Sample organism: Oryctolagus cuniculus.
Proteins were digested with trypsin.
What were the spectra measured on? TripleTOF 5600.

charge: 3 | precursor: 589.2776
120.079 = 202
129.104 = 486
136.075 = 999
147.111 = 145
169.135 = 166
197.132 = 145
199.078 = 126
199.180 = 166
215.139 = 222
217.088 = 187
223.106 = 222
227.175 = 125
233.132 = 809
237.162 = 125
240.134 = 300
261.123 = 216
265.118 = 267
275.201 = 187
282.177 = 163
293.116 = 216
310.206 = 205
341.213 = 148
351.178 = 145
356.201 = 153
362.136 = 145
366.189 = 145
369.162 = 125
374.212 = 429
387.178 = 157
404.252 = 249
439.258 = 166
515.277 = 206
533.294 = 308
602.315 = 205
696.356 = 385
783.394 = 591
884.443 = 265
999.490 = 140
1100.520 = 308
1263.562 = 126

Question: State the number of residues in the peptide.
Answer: Number of residues: 14.

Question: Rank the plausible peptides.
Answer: {"M(ox)LLEYTDTSYEEKK": "99%"}

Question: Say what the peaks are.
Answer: y1 = 147.111 | y3 = 404.252 | y4 = 533.294 | y5 = 696.356 | y6 = 783.394 | y7 = 884.443 | y9 = 1100.520 | y10 = 1263.562 | b2 = 261.123 | b3 = 374.212 | y1-H2O = 129.104 | y4-H2O = 515.277 | b3-H2O = 356.201 | b4-CH4SO = 439.258 | b5-CH4SO = 602.315 | a2 = 233.132 | int LL-CO = 199.180 | int LL = 227.175 | int YT = 265.118 | int EY = 293.116 | imm(Y) = 136.075

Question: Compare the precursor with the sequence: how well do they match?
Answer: The theoretical m/z is 589.2782, which gives an error of -1.0 ppm.

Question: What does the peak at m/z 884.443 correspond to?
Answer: The peak at m/z 884.443 is assigned to y7, which represents the last 7 residues (TSYEEKK), charge 1+.